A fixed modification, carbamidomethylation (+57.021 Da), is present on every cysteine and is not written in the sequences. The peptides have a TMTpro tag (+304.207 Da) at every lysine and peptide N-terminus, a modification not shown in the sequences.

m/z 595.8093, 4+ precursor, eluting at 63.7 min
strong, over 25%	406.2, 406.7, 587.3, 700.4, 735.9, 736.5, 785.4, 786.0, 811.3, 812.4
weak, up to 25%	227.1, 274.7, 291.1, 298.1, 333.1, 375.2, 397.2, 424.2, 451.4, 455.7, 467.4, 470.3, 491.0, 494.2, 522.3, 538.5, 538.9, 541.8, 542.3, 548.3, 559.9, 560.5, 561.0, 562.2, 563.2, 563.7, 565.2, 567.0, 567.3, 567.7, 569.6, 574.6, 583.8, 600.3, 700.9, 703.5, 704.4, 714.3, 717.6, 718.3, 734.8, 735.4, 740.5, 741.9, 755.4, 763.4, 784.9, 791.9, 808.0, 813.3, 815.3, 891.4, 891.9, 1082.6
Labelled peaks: 333.1 y3; 406.2 y7++; 470.3 y4; 587.3 b7++; 700.4 b9++; 714.3 y6; 735.9 b10++; 785.4 b11++; 811.3 y7; 812.4 y7 M+1
Leading candidate: RPLGCVWPEAVPDEHTGR [near certain]
Calculated mass: 2379.2078 Da | Backbone bonds with an ion: 7 of 17 | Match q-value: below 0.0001 | Source protein: TraB protein (KY5_2571, A0A291Q7A6) | Protein positions: 331-348 | Organism: Streptomyces formicae | Order not fixed by the main ion series: R1-W7, P8-E9, D13-E14, T16-R18

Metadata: The sample analysed here came from Streptomyces formicae. Experimental condition: material: whole-cell biomass; medium: SFM agar; time: 5 days growth. The enzyme used for digestion was trypsin. Instrument and fragmentation method: Orbitrap Eclipse, CID. The fragment scans are low resolution (about ±0.5 m/z).